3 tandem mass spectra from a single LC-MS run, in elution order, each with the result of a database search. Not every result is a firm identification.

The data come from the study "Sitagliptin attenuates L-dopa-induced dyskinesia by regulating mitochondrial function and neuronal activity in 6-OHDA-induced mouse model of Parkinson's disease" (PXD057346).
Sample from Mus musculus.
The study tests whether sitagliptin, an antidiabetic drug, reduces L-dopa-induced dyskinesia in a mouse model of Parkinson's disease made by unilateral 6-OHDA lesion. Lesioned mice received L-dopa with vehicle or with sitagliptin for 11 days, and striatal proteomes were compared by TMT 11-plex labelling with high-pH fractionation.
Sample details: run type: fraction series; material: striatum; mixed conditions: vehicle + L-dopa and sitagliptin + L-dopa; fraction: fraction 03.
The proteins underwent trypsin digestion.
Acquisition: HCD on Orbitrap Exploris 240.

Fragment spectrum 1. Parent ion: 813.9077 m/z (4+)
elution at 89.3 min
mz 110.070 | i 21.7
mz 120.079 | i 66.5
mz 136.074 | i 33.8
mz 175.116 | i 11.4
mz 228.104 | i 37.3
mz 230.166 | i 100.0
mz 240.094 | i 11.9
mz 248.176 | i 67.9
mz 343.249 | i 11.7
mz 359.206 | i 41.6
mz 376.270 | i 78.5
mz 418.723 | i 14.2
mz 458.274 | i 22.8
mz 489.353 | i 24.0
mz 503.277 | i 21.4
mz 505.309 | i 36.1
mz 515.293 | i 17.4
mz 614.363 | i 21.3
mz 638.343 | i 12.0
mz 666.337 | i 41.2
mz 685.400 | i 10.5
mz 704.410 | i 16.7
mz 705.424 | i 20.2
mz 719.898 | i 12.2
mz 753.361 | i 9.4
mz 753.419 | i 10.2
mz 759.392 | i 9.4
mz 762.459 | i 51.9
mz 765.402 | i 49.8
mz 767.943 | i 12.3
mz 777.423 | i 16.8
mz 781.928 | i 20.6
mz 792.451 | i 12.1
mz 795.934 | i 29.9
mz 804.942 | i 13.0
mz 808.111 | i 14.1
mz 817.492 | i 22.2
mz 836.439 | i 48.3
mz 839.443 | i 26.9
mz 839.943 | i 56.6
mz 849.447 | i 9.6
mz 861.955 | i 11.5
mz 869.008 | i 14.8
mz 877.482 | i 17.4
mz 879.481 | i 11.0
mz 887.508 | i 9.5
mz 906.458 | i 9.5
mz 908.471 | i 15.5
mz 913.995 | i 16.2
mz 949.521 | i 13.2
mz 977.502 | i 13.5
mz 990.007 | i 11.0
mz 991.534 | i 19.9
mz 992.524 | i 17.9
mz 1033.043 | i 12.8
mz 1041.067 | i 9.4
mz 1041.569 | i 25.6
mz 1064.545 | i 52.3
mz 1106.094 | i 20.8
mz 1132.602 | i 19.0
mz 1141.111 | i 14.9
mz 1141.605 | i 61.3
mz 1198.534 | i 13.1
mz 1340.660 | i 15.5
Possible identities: no peptide assigned

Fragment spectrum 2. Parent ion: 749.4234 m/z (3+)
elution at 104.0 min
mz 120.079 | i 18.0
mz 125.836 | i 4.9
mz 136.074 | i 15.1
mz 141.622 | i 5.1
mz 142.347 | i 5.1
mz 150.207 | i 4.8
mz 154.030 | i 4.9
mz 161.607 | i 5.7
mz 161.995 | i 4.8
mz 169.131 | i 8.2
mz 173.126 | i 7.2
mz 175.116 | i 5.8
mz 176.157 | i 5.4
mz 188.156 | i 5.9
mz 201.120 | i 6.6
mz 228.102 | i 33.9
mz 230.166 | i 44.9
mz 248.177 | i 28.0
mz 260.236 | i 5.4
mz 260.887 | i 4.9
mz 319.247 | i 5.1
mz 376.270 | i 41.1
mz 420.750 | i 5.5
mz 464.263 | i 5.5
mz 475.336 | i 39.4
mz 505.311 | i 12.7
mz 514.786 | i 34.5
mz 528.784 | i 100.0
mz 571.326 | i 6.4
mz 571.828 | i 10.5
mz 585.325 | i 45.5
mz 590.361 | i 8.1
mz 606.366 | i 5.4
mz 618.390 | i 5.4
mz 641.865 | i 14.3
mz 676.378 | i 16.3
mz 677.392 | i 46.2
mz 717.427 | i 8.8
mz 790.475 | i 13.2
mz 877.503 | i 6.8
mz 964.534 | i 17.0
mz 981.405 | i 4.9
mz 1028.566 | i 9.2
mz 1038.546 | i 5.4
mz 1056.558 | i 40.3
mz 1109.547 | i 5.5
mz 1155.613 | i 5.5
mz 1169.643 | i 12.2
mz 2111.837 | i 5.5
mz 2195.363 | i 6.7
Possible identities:
#1 (tmt)-AFHSPSSLILHK(tmt)GTHR, probability 45%
#2 another sequence or form, probability 55%
Marked peaks:
* 175.116 = y1
* 585.325 = b3
* 1056.558 = b8
* 528.784 = b8²⁺
* 1169.643 = b9
* 641.865 = b10²⁺
* 964.534 = y15-H2O²⁺
* 1038.546 = b8-H2O
* 1028.566 = a8
* 120.079 = immonium F
* 230.166 = intact tag

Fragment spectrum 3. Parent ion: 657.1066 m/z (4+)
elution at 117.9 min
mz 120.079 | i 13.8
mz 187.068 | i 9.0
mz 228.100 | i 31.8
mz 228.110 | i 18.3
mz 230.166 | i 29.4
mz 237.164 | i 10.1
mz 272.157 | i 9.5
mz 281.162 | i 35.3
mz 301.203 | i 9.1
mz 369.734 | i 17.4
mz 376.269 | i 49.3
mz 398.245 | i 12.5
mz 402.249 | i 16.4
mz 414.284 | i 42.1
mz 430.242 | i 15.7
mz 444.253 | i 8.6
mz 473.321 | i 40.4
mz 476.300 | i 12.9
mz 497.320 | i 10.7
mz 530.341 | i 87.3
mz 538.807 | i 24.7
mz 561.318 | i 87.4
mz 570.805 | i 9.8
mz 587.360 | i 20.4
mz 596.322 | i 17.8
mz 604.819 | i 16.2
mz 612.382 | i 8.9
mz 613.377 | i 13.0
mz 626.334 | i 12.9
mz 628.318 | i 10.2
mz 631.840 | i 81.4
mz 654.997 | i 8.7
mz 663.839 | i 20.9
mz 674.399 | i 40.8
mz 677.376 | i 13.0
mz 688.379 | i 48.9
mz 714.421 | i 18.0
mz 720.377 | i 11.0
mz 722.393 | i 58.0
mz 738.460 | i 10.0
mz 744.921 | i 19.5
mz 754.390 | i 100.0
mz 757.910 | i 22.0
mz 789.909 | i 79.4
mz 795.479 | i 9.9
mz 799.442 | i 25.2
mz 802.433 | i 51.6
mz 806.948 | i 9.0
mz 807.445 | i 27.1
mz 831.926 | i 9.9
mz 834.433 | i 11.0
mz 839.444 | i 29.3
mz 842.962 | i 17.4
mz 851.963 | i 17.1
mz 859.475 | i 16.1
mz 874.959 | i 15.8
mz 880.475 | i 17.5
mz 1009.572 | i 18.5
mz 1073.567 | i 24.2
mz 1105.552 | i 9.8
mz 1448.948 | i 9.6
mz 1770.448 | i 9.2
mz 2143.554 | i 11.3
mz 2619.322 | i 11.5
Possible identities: unknown